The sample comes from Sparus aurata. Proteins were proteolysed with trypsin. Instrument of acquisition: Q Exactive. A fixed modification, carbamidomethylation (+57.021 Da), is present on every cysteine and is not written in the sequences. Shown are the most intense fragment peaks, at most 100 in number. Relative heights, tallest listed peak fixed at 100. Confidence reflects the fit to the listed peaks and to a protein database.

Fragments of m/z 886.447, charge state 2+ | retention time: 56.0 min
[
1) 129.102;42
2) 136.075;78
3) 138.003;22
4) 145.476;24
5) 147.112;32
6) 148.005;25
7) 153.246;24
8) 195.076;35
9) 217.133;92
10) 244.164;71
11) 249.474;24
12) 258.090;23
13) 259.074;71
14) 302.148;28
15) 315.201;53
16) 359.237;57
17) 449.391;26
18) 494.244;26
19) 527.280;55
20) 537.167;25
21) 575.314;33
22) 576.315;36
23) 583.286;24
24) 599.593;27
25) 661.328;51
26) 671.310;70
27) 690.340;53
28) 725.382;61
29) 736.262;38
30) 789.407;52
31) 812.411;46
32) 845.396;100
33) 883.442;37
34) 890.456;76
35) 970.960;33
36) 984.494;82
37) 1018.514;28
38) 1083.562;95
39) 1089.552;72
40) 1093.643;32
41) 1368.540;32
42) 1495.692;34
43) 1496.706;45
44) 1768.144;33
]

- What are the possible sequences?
  PFGGGSSVVTASPTPDAPK
Confidence: 99%

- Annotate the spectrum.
  129.102 = y(1)-H2O+, 147.112 = y(1)+, 217.133 = a(2)+, 244.164 = y(2)+, 302.148 = b(3)+, 315.201 = y(3)+, 527.280 = y(5)+, 671.310 = b(8)-H2O+, 725.382 = y(7)+, 812.411 = y(8)+, 883.442 = y(9)+, 984.494 = y(10)+, 1083.562 = y(11)+

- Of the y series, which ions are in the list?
  y1, y2, y3, y5, y7, y8, y9, y10 and y11.

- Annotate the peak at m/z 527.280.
  The peak at m/z 527.280 is the ion y(5)+, which here means the last 5 residues (PDAPK), charge 1+.

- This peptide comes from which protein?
  PDZ and LIM domain 5b (PDLIM5, A0A671XU18), residues 133 to 151.

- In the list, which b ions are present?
  b3.